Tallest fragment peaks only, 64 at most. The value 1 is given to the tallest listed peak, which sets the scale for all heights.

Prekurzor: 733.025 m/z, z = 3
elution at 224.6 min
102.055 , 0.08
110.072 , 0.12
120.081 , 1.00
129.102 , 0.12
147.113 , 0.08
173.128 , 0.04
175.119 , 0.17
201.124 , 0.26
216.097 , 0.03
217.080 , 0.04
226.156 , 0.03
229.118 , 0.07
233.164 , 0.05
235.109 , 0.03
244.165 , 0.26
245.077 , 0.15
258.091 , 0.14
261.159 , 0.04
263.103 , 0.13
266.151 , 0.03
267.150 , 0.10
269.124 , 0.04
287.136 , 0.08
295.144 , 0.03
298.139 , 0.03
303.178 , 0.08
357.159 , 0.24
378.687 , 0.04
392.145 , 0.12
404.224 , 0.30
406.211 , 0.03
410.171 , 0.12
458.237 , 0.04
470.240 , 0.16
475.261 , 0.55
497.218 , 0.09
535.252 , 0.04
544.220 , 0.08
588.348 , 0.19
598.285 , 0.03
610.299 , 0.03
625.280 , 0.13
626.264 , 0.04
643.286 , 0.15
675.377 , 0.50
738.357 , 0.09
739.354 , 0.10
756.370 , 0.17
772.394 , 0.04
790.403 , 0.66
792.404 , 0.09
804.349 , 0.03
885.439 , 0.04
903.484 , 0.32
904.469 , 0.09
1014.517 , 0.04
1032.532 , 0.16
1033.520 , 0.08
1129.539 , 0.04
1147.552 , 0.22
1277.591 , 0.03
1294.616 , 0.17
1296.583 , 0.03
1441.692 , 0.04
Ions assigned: {"y1 +R": 175.119, "y2 +Q": 303.178, "y3 +T": 404.224, "y4 +A": 475.261, "y5 +I": 588.348, "y6 +S": 675.377, "y7 +D": 790.403, "y8 +L": 903.484, "y9 +E": 1032.532, "y10 +D": 1147.552, "y11 +F": 1294.616, "y12 +F": 1441.692, "b2 +QS": 216.097, "b3 +A": 287.136, "b5 +PC(+57.02)": 544.220, "b6 +V": 643.286, "b7 +L": 756.370, "y4-NH3": 458.237, "y7-H2O": 772.394, "y9-H2O": 1014.517, "y10-H2O": 1129.539, "y11-NH3": 1277.591, "b3-H2O": 269.124, "b6-H2O": 625.280, "b6-NH3": 626.264, "b7-H2O": 738.357, "internal SI-CO": 173.128, "internal SI": 201.124, "internal DE-CO": 217.080, "internal LD": 229.118, "internal LF-CO": 233.164, "internal FD-CO": 235.109, "internal DE": 245.077, "internal PC(+57.02)": 258.091, "internal LF": 261.159, "internal FD": 263.103, "internal FF-CO": 267.150, "internal FF": 295.144, "internal PC(+57.02)V": 357.159, "internal FDE": 392.145, "internal FFD": 410.171, "internal PC(+57.02)VL": 470.240, "E immonium": 102.055, "F immonium": 120.081}
Top hit: QSAPC(+57.02)VLFFDELDSIATQR
Est. probability: 0.99
Lower-ranked matches: none close
Formula: C96H149N25O32S
Calculated monoisotopic mass: 2196.0521 Da
Intensity explained: 84%

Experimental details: The enzyme used for digestion was trypsin. Instrument: Q Exactive.